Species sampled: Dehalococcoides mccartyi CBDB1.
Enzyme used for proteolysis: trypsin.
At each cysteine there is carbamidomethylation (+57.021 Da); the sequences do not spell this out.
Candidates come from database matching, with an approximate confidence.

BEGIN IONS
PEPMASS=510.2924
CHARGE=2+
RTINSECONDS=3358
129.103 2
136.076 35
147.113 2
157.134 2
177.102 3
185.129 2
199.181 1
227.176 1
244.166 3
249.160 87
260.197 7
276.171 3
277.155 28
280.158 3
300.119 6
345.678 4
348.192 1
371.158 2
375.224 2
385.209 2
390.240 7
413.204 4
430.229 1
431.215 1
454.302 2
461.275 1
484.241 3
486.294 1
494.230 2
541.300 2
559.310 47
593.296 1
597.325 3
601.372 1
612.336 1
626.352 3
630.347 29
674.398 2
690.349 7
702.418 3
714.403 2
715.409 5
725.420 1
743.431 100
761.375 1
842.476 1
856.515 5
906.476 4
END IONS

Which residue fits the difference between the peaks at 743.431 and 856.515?
The match is leucine or isoleucine (L/I): gap 113.084, residue mass 113.084.

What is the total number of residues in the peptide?
Number of residues: 9.

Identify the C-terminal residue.
Residue: lysine (K).

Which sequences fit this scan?
YILAPSDLK [near certain, 99%]

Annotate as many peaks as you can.
743.43 [y7]; 249.16 [a2]; 559.31 [y5]; 136.08 [imm Y]; 630.35 [y6]; 277.16 [b2]; 260.20 [y2]; 390.24 [b3]; 300.12 [int. PSD]; 856.52 [y8]; 413.20 [int. PSDL]; 280.16 [y5++]; 371.16 [int. APSD]; 541.30 [y5-H2O]; 185.13 [int. LA]; 375.22 [y3]; 129.10 [y1-H2O]; 157.13 [int. LA-CO]; 147.11 [y1]; 199.18 [int. IL-CO]; 612.34 [y6-H2O]; 227.18 [int. IL]; 461.28 [b4]; 725.42 [y7-H2O]
Likely interfering peptide: LGM[+15.9949]TFPLPK (2+), giving 244.17 [y2]; 454.30 [y4]; 601.37 [y5]; 702.42 [y6]; 906.48 [y8]